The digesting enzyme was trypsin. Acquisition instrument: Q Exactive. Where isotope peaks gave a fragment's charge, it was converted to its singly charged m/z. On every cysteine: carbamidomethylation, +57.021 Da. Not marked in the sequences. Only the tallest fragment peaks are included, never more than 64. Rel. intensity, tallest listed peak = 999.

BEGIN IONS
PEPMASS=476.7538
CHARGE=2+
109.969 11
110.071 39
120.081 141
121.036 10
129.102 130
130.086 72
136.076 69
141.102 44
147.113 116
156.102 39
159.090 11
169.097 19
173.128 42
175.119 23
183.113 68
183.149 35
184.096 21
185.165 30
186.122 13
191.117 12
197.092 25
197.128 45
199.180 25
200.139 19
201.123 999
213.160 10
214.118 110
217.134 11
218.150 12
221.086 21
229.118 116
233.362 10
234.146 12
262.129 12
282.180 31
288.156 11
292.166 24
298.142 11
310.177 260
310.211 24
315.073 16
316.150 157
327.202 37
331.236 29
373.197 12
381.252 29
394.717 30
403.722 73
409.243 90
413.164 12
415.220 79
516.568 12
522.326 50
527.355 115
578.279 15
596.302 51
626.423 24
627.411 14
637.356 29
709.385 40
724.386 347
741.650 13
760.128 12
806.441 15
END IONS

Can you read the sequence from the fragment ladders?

The precursor has m/z 476.7538 and charge 2+, which gives a neutral mass of 951.493 Da.

With water plus a proton (19.018) as the starting point, the y ladder from the C-terminus reads:
y1 147.113: +128.095 = K
y2 310.177: +163.064 = Y
y3 409.243: +99.066 = V
y4 522.326: +113.083 = L/I
y5 637.356: +115.030 = D
y6 724.386: +87.030 = S
Between the last y ion and the whole peptide (MH+): 228.11 = a gap, perhaps D + L/I, or E + V

b series, N-terminal end first, starting from the mass of a proton (1.007):
b2 229.118: +228.111 = a gap, perhaps D + L/I, or E + V, or M + P
b3 316.150: +87.032 = S

Sequence with mass gaps: [228.111 Da]SDLVYK. Mass does not tell L from I, so L stands for either.

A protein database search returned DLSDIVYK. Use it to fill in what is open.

228.111 Da is DL, whose residues add up to 228.111.
Total: 951.491 Da calculated, 951.493 Da from the precursor.

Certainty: 99%
Identified fragments: 129.102 (y_1-H2O+) | 130.086 (y_1-NH3+) | 136.076 (Imm-Y) | 147.113 (y_1+) | 185.165 (int(IV-CO)) | 201.123 (a_2+) | 213.160 (int(IV)) | 229.118 (b_2+) | 288.156 (a_3+) | 292.166 (y_2-H2O+) | 298.142 (b_3-H2O+) | 310.177 (y_2+) | 316.150 (b_3+) | 409.243 (y_3+) | 413.164 (b_4-H2O+) | 415.220 (int(SDIV)) | 522.326 (y_4+) | 637.356 (y_5+) | 724.386 (y_6+)